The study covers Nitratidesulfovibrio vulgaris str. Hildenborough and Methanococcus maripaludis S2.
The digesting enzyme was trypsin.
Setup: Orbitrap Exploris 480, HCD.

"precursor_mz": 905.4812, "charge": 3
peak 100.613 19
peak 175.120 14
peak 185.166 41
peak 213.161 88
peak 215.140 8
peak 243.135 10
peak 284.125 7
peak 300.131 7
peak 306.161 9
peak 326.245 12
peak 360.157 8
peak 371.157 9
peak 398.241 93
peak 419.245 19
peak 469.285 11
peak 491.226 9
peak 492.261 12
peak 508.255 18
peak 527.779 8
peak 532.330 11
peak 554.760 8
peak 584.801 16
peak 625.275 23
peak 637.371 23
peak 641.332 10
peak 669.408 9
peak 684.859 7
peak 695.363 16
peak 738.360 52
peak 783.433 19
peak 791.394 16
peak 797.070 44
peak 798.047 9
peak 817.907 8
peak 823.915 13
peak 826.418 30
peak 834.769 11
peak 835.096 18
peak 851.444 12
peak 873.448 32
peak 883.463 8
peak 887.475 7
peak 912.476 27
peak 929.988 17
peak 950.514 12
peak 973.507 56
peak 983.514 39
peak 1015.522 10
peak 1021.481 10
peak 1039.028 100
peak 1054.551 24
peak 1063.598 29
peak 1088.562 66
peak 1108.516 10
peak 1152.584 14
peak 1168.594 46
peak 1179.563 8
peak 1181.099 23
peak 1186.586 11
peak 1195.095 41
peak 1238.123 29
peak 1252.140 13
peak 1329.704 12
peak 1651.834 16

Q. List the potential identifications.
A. IVIPFDHQIPADSINAAENHILMR [99%]

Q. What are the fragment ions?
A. 175.12: y1 | 306.16: y2 | 419.25: y3 | 532.33: y4 | 783.43: y6 | 912.48: y7 | 983.51: y8 | 492.26: y8 2+ | 1054.55: y9 | 527.78: y9 2+ | 1168.59: y10 | 584.80: y10 2+ | 684.86: y12 2+ | 1651.83: y15 | 826.42: y15 2+ | 1015.52: y18 2+ | 1195.10: y21 2+ | 797.07: y21 3+ | 213.16: b2 | 326.25: b3 | 950.51: b8 | 1063.60: b9 | 817.91: y15-NH3 2+ | 1186.59: y21-NH3 2+ | 185.17: a2 | 284.13: internal PAD | 360.16: internal PFD | 371.16: internal PADS | 625.28: internal PFDHQ | 738.36: internal PFDHQI